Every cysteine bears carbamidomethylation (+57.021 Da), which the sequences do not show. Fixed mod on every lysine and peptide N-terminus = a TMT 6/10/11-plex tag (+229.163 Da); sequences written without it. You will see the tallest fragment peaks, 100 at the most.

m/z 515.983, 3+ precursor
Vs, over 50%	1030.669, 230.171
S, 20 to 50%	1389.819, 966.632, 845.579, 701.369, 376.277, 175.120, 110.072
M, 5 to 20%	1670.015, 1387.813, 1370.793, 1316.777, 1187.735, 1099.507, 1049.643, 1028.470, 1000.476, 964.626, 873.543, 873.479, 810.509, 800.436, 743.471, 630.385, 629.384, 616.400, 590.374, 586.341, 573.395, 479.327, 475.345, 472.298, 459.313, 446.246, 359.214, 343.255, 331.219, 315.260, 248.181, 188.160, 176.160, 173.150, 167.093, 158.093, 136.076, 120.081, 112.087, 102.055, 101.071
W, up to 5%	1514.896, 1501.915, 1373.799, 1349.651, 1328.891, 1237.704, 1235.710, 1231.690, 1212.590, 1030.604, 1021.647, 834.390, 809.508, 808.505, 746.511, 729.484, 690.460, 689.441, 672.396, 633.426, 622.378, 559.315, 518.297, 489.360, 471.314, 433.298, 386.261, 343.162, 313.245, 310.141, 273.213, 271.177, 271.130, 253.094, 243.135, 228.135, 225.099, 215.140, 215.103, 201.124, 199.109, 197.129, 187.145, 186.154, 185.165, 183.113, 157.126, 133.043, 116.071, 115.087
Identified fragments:
102.06: E immonium
112.09: R-NH3 immonium
158.09: y1-NH3
175.12: y1
230.17: tag ion
331.22: a1
343.16: int. LND
359.21: b1
472.30: b2
586.34: b3
616.40: y3-NH3
633.43: y3
701.37: b4
729.48: y4-NH3
746.51: y4
800.44: b5
845.58: y5
1187.74: y8
Best hit: ELNDVLTKR [near certain]
Chemical formula: C62[13C]8H122N16[15N]2O20; Monoisotopic mass: 1544.9292 Da; Matched intensity: 35%; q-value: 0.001; Neutral mass: 1544.927 Da; Order not fixed by the main ion series: T7-K8

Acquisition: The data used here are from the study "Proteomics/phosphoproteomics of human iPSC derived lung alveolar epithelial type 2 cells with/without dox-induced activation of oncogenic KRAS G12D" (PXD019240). This one is from Homo sapiens. Recorded for this sample: strain: iPSC line with NKX2-1 GFP and SFTPC tdTomato reporters; material: iPSC-derived alveolar epithelial type 2 cells; genotype: doxycycline-inducible KRAS G12D in AAVS1; extract: whole proteome; tmt mix: doxycycline vs vehicle. Proteins were subjected to digestion with trypsin. The experiment used Q Exactive HF-X as its mass spectrometer. Where isotope peaks gave a fragment's charge, it was converted to its singly charged m/z.